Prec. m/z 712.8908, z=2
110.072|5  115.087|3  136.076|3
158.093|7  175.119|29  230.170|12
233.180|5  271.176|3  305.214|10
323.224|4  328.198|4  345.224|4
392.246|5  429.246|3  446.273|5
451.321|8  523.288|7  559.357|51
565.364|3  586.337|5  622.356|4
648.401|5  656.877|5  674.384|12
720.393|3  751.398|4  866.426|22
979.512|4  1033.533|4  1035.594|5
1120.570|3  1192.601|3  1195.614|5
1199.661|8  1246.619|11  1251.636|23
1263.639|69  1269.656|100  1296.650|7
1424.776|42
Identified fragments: 158.093 y1-NH3; 175.119 y1; 271.176 y2-NH3; 305.214 cleaved tag; 328.198 y3-NH3; 345.224 y3; 392.246 b1; 429.246 y4-NH3; 446.273 y4; 523.288 b2; 559.357 y5; 622.356 b3; 674.384 y6; 751.398 b4; 866.426 b5; 979.512 b6; 1033.533 y9; 1424.776 precursor
What it could be:
1. [+304.2071]-SMVEDITGLR (prob. 99%)
Intensity explained: 43%
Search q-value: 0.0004
From protein: Desmoplakin (DSP, P15924)
Location: 2792-2801
Taxon: Homo sapiens
Residues the ladder does not order: G8-L9

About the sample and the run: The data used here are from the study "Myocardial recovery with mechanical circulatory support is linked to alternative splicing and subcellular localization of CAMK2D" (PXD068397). The sample was sourced from Homo sapiens. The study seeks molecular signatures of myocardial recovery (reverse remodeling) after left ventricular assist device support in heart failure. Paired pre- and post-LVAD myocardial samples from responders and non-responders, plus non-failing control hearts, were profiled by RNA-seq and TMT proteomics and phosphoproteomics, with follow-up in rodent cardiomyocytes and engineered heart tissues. Digestion protease: trypsin. The experiment used Q Exactive HF-X as its mass spectrometer. Note that fragments of known charge are reported as if singly charged.